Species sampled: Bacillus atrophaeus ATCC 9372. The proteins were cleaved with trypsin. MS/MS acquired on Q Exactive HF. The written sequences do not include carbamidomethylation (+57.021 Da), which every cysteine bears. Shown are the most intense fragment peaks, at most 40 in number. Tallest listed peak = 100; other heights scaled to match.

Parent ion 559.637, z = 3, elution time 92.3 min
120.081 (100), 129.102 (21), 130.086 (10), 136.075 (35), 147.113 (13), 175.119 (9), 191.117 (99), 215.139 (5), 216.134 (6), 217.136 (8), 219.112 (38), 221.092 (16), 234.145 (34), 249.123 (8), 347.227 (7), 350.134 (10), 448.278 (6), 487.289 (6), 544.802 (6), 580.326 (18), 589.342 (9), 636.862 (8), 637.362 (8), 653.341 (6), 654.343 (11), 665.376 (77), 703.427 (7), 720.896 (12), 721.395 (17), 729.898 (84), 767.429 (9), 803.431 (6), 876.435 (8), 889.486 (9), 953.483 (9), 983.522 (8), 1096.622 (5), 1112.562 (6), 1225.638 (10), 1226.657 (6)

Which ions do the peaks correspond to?
  147.113 y1 +K
  234.145 y2 +S
  347.227 y3 +I
  448.278 y4 +T
  487.289 y8(2+)
  544.802 y9(2+) +D
  580.326 y10(2+) +A
  636.862 y11(2+) +L
  665.376 y12(2+) +G
  729.898 y13(2+) +E
  803.431 y14(2+) +F
  219.112 b2 +AF
  129.102 y1-H2O
  130.086 y1-NH3
  216.134 y2-H2O
  720.896 y13-H2O(2+)
  721.395 y13-NH3(2+)
  191.117 a2
  215.139 TI internal
  120.081 Imm-F
  637.362 y11(2+)+i

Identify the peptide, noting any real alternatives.
AFEGLADRLQQTISK
P(correct): 0.99
Competing matches: none

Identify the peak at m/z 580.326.
The peak at m/z 580.326 belongs to y10(2+), i.e. the last 10 residues (ADRLQQTISK), charge 2+.